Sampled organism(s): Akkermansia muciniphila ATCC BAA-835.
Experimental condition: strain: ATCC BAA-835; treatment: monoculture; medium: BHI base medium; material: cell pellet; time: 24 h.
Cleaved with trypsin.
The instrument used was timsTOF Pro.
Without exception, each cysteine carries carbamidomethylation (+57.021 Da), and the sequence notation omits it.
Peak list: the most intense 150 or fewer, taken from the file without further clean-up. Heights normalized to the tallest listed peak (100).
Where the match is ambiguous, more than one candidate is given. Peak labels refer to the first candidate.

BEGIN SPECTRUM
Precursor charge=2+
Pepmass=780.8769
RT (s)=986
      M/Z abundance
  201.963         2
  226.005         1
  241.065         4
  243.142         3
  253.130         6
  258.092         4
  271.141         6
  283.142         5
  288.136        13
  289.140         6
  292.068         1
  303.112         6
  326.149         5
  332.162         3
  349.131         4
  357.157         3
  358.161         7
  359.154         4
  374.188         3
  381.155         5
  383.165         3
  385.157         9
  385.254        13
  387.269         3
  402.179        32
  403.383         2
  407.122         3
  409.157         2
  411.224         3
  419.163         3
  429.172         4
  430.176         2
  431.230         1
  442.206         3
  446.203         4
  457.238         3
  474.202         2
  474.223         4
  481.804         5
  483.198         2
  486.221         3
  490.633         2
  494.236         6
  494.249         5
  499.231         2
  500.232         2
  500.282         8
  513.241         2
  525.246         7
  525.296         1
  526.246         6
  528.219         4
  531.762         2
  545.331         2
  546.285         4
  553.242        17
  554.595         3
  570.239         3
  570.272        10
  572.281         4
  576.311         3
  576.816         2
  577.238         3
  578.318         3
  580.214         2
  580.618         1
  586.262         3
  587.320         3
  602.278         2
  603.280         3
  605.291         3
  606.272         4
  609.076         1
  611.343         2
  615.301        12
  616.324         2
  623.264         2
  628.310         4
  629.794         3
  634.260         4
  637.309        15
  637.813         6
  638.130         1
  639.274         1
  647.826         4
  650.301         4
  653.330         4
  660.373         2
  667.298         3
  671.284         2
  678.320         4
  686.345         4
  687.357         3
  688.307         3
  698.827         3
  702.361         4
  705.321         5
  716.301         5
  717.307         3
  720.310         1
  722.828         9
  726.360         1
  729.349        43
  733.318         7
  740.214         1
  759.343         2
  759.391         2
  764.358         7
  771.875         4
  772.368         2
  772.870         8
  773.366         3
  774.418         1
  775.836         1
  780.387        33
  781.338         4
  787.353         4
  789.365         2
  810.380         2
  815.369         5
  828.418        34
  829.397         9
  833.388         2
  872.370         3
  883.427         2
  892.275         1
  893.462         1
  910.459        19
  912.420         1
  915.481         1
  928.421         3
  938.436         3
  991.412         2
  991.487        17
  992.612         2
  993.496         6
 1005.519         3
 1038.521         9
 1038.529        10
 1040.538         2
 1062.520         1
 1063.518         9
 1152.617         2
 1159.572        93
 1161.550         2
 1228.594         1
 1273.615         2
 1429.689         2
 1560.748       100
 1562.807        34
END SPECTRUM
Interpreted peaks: {"271.141": "int. GVN", "288.136": "b3", "332.162": "int. PAY", "385.157": "b4-NH3", "385.254": "y3", "402.179": "b4", "431.230": "int. PAYV", "446.203": "int. NPAY", "499.231": "b5", "500.282": "y4", "531.762": "y9++", "553.242": "b6-NH3", "570.272": "b6", "615.301": "y5", "628.310": "y11-H2O++", "637.309": "y11++", "637.813": "y11++ 13C", "716.301": "b7-NH3", "717.307": "b7-NH3 13C", "729.349": "y6", "771.875": "precursor-H2O++", "772.368": "precursor-NH3++", "815.369": "b8-NH3", "828.418": "y7", "928.421": "b9-H2O", "991.487": "y8", "1062.520": "y9", "1159.572": "y10", "1273.615": "y11", "1429.689": "y13", "1560.748": "precursor"}
Peptide candidates:
1. MGVNPAYVNDDLPR [0.99]
Calculated mass: 1559.7402 Da
Matched intensity: 50%
Bonds covered: 10 of 13
Termini: one end was not made by the enzyme
Residues whose order the peaks leave open: G2-V3, L12-R14